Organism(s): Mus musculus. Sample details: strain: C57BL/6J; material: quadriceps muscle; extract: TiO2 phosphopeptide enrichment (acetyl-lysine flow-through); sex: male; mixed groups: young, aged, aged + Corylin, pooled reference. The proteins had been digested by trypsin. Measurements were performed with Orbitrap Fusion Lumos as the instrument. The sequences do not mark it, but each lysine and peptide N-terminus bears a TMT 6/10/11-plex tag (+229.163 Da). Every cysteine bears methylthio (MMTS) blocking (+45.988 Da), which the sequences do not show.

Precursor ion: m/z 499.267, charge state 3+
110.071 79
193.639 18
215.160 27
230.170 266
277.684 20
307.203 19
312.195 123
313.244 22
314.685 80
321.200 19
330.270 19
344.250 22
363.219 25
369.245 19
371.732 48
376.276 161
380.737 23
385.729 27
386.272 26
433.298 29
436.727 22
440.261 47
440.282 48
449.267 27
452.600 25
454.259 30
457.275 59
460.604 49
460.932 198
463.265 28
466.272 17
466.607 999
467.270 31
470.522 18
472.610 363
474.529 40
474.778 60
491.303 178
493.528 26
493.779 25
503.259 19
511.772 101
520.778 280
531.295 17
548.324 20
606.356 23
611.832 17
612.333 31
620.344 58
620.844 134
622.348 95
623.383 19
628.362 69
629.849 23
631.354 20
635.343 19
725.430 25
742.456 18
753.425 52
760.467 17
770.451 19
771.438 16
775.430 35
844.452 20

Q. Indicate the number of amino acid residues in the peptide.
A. A total of 8 residues.

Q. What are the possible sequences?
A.
- RAPS(+79.97)FHDK: 0.99

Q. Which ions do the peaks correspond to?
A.
- 376.276: y1
- 491.303: y2
- 628.362: y3
- 314.685: y3(2+)
- 775.430: y4
- 386.272: b1
- 193.639: b1(2+)
- 277.684: b3(2+)
- 844.452: y5-H3PO4
- 440.282: b2-NH3
- 623.383: b4-H3PO4
- 312.195: b4-H3PO4(2+)
- 770.451: b5-H3PO4
- 385.729: b5-H3PO4(2+)
- 454.259: b6-H3PO4(2+)
- 511.772: b7-H3PO4(2+)
- 466.607: precursor-H3PO4(3+)
- 110.071: immonium H
- 230.170: whole tag

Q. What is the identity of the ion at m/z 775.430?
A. mz=775.430; ion=y4; description=the last 4 residues (FHDK), charge 1+